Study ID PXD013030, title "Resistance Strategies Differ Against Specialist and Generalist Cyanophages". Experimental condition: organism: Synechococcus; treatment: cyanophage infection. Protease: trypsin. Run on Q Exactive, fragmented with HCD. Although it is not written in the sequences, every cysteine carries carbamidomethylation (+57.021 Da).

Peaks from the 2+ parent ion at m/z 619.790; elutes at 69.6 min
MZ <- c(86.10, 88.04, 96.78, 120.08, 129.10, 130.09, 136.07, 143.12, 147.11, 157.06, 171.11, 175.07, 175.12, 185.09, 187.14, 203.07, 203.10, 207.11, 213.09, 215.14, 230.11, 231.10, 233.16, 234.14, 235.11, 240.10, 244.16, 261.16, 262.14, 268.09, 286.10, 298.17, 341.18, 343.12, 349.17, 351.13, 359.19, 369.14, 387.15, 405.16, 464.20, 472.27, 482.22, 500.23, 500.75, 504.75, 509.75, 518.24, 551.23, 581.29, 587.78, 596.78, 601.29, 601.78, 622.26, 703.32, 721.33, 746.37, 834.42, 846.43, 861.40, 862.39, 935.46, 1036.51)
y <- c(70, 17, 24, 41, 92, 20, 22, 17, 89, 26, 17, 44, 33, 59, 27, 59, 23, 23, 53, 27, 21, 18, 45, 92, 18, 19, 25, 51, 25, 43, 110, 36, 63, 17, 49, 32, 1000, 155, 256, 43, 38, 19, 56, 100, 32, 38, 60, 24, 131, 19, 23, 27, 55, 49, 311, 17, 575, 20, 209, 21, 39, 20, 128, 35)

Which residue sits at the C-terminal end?
Lysine (K).

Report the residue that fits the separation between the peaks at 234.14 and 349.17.
The interval measures 115.03 and matches aspartate (D), residue mass 115.03.

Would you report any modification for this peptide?
No modification to report.

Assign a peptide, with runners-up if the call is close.
DSTTIVASDDSK (confidence 99%)

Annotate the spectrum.
ion	m/z
y7	721.33
y6	622.26
b4-H2O	387.15
y8	834.42
y5	551.23
y9	935.46
b3-H2O	286.10
b5-H2O	500.23
y2	234.14
y1-H2O	129.10
y1	147.11
immonium L/I	86.10
y10-H2O²⁺	509.75
b2	203.07
internal TT-H2O	185.09
y3	349.17
a2	175.07
b4	405.16
y4	464.20
y10	1036.51
internal TI	215.14
internal TI-CO	187.14
b5	518.24
internal TT	203.10
y1-NH3	130.09
internal VA-CO	143.12
internal VA	171.11
y7-H2O	703.32
a1	88.04

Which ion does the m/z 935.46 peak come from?
At m/z 935.46 the ion is y9, which denotes the last 9 residues (TIVASDDSK), charge 1+.

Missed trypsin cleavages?
None.

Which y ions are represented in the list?
y1, y2, y3, y4, y5, y6, y7, y8, y9 and y10.